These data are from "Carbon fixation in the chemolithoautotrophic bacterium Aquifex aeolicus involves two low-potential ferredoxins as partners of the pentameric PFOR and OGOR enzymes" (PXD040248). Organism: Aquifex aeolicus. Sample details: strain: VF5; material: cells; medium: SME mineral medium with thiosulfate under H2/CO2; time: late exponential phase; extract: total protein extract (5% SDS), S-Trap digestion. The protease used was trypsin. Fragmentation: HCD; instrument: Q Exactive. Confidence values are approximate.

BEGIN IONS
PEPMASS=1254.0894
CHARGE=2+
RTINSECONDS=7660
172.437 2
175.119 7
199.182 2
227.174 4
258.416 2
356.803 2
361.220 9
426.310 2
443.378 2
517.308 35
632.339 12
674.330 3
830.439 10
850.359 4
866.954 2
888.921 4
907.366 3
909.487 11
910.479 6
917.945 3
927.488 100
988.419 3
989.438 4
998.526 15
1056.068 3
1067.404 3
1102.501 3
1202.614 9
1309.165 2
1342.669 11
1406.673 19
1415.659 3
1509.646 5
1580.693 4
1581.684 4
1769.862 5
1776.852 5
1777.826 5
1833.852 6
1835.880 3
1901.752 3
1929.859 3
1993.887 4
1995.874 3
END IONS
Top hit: ILESAC(+57.02)GPC(+57.02)IGM(+15.99)GFAPPTN(+0.98)GVSVR
Chance of being right: 0.99
Competing matches: nothing close
Modified residues: carbamidomethylation on C6, carbamidomethylation on C9, oxidation on M12 and deamidation on N19
Formula: C106H171N29O35S3
Monoisotopic mass: 2506.1655 Da
Matched intensity: 81%
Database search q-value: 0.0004
Neutral mass: 2506.164 Da
Order taken from the database: E3-A5, P8-C9, G11-M12, G13-F14, P17-T18, G20-V21, S22-V23
Annotated peaks: 175.119 (y1); 199.182 (a2); 227.174 (b2); 361.220 (y3); 517.308 (y5); 632.339 (y6); 830.439 (y8); 888.921 (y17^2+); 909.487 (y9-H2O); 927.488 (y9); 988.419 (b9); 998.526 (y10); 1202.614 (y12); 1342.669 (y14-CH4SO); 1406.673 (y14); 1509.646 (b14); 1580.693 (b15); 1581.684 (b15 iso1); 1769.862 (y18-CH4SO); 1776.852 (y17); 1833.852 (y18); 1993.887 (y19)